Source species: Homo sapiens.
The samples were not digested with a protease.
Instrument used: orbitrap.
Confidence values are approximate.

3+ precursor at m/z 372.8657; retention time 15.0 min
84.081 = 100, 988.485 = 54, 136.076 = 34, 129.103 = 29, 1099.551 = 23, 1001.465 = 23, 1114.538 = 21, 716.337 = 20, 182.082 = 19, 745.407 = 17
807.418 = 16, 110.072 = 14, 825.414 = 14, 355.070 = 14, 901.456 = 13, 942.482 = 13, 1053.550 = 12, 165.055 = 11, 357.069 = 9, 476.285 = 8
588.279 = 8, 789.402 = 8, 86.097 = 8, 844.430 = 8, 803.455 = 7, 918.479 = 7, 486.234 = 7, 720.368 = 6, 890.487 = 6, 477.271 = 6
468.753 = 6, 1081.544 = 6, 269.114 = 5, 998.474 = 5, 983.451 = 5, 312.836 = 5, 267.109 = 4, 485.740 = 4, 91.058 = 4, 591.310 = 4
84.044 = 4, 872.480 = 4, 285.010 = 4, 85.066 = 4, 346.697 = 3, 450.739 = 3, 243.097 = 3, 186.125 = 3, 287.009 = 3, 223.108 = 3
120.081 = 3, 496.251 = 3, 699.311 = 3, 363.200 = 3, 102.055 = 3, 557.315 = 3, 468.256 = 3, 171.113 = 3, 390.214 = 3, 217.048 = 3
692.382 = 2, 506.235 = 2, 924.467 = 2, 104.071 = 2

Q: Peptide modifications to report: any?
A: Nope.

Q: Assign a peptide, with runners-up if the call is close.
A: KSGKQRYSY
Chance of being right: 99%

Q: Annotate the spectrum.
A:
84.081 → imm(K-NH3)
988.485 → y8+
136.076 → imm(Y)
716.337 → y5+
182.082 → y1+
901.456 → y7+
588.279 → y4+
844.430 → y6+
918.479 → b8-NH3+
486.234 → y8-NH3++
269.114 → y2+
485.740 → y8-H2O++
84.044 → imm(Q-NH3)
699.311 → y5-NH3+
468.256 → b8++

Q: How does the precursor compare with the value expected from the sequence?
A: The mass error is +2.6 ppm, as the calculated m/z is 372.8647.

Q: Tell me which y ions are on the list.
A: y1, y2, y4, y5, y6, y7 and y8.